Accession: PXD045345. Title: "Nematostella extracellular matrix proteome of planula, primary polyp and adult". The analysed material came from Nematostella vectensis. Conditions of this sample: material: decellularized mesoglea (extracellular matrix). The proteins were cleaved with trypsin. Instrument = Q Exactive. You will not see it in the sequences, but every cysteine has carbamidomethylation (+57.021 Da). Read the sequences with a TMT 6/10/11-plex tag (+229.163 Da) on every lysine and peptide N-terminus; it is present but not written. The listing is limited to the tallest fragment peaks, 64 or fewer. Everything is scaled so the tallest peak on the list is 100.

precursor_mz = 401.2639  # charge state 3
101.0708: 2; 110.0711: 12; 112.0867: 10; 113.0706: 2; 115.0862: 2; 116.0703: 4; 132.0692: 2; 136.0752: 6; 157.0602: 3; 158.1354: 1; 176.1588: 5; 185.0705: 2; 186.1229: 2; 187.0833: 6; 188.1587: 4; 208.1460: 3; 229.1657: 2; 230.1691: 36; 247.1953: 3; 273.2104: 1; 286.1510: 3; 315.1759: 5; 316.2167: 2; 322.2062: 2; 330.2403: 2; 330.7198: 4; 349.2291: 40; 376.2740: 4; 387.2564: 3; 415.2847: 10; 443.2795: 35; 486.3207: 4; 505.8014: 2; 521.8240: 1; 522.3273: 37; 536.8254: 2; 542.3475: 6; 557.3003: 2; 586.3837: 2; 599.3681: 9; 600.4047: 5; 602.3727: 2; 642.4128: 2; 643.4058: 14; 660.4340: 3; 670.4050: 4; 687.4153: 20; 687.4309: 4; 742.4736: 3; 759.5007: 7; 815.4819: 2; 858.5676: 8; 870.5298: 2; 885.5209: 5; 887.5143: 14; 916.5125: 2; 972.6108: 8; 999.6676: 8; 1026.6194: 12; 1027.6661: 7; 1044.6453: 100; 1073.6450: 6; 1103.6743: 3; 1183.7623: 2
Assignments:
- 660.4340: y4+
- 330.7198: y4++
- 759.5007: y5+
- 858.5676: y6+
- 443.2795: b2+
- 542.3475: b3+
- 599.3681: b4+
- 670.4050: b5+
- 1027.6661: b6+
- 586.3837: y3-NH3+
- 643.4058: y4-NH3+
- 322.2062: y4-NH3++
- 742.4736: y5-NH3+
- 316.2167: a1+
- 415.2847: a2+
- 642.4128: a5+
- 999.6676: a6+
- 486.3207: int. GAK
- 112.0867: immonium R-NH3
- 230.1691: cleaved tag
Best hit: NVVGAKR, very strong
Modified residues: only the fixed ones; Molecular formula: C47[13C]8H98N14[15N]2O13; Calculated mass: 1200.7708 Da; Share of listed intensity explained: 33%; Backbone bonds with an ion: 6 of 6; Neutral mass: 1200.770 Da; Order not shown by the fragments: none